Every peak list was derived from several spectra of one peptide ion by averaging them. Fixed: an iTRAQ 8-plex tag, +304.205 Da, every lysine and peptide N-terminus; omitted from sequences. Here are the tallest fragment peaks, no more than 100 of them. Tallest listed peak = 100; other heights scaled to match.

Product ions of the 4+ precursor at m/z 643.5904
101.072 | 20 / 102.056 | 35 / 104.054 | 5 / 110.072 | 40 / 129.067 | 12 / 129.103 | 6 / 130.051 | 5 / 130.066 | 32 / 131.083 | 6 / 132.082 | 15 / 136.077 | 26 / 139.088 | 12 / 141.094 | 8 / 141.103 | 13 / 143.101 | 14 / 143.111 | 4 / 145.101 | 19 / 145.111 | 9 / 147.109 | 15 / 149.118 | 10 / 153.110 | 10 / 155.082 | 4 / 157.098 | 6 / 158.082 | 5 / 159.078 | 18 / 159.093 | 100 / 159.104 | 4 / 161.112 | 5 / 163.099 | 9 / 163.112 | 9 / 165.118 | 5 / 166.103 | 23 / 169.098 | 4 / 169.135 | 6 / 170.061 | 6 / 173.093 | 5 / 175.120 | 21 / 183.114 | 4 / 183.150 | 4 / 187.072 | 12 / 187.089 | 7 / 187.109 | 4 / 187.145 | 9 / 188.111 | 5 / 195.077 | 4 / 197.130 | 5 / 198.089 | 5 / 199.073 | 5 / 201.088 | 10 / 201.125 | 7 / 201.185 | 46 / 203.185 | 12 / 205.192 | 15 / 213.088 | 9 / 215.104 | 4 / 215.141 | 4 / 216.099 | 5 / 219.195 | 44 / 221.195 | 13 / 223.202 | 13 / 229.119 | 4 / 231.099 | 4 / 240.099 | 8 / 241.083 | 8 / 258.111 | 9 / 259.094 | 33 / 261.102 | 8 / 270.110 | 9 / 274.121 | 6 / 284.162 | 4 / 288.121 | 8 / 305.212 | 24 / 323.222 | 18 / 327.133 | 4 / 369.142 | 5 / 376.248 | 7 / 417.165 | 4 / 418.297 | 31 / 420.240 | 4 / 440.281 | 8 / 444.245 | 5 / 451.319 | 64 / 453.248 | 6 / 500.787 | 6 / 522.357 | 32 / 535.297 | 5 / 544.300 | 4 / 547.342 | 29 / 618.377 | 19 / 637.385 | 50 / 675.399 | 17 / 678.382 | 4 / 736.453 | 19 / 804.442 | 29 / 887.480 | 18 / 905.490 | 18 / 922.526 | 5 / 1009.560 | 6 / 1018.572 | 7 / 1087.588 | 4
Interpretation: LEAGETLSAEEQSWVDAK, near certain
Explained intensity: 42%
Residues whose order the peaks leave open: S8-Q12
Fragment matches: 451.319 y1 | 522.357 y2 | 637.385 y3 | 736.453 y4 | 922.526 y5 | 1009.560 y6 | 418.297 b1 | 547.342 b2 | 618.377 b3 | 675.399 b4 | 804.442 b5 | 905.490 b6 | 1018.572 b7 | 887.480 b6-H2O | 1087.588 b8-H2O | 240.099 internal-EAG-H2O | 258.111 internal-EAG | 270.110 internal-GET-H2O | 288.121 internal-GET | 417.165 internal-SAEE | 101.072 imm Q | 102.056 imm E | 159.093 imm W | 305.212 tag ion

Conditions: The sample was prepared from Escherichia coli. Fragmentation type: HCD.